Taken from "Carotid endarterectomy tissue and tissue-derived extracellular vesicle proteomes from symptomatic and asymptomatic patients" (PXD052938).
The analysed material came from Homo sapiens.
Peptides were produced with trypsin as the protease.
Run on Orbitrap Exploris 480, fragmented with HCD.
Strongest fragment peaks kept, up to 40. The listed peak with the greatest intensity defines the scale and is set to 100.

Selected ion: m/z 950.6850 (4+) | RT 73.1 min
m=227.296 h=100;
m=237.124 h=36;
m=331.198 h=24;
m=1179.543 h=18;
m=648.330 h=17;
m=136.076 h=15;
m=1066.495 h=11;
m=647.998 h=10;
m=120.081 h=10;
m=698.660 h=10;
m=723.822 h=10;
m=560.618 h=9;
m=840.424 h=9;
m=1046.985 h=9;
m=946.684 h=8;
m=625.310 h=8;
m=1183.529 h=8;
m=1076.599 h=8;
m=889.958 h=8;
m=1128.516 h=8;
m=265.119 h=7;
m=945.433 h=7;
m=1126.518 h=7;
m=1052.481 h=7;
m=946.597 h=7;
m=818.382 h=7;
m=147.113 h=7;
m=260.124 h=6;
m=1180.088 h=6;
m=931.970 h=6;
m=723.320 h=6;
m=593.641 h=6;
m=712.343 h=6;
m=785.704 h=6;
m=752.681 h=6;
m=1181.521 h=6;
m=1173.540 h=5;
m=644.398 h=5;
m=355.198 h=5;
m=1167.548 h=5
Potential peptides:
#1 TYGFRSPQETYDVYC[Trioxidation]YVDHLDGDVFHLTVPSK (40%)
Observed mass: 3798.711 Da
Assigned peaks: 120.08 is immonium F, 136.08 is immonium Y, 147.11 is y1, 237.12 is a2, 265.12 is b2, 331.20 is y3, 560.62 is y15(3+), 593.64 is y16(3+), 625.31 is b5, 644.40 is y6, 648.00 is y17(3+), 648.33 is y17(3+)+i, 712.34 is b6, 723.32 is b12(2+), 723.82 is b12(2+)+i, 752.68 is y19(3+), 785.70 is y20(3+), 840.42 is y15(2+), 889.96 is y16(2+), 1046.99 is y18(2+), 1066.50 is b9, 1128.52 is y19(2+), 1167.55 is b10